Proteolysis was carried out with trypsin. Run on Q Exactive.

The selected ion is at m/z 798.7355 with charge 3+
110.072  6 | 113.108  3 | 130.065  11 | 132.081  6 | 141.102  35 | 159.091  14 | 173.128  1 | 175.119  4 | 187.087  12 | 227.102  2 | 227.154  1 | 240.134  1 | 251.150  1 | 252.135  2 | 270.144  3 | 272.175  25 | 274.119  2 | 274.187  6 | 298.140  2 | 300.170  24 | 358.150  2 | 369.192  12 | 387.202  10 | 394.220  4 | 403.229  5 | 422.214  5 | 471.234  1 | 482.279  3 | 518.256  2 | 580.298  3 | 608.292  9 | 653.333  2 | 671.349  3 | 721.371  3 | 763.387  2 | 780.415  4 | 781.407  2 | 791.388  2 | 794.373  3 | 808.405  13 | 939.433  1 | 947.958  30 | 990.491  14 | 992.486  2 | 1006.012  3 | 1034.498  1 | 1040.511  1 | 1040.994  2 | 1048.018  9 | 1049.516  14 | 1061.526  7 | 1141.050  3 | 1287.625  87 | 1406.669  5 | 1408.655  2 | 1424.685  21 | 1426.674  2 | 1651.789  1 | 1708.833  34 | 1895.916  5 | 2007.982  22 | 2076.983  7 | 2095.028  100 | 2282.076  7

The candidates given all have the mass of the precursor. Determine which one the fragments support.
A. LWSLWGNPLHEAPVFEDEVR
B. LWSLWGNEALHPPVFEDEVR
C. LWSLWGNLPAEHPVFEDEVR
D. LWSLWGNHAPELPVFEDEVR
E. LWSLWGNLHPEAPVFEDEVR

Final answer: E, LWSLWGNLHPEAPVFEDEVR.

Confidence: 0.99
Peak annotations: {"2095.028": "y18+", "1287.625": "y11+", "1708.833": "y15+", "947.958": "y16++", "272.175": "a2+", "300.170": "b2+", "2007.982": "y17+", "1424.685": "y12+", "159.091": "W immonium", "990.491": "y8+", "369.192": "b3-H2O+", "387.202": "b3+", "1048.018": "y18++", "1061.526": "y9+", "274.187": "y2+", "110.072": "H immonium", "403.229": "y3+", "422.214": "internal GNLH", "1406.669": "y12-H2O+", "175.119": "y1+", "482.279": "b4-H2O+", "1141.050": "y19++", "794.373": "y6+", "518.256": "y4+", "227.102": "internal PE", "298.140": "internal PEA", "358.150": "internal WGN", "274.119": "internal WS", "1651.789": "y14+", "939.433": "y16-NH3++", "251.150": "internal LH", "471.234": "internal LWGN"}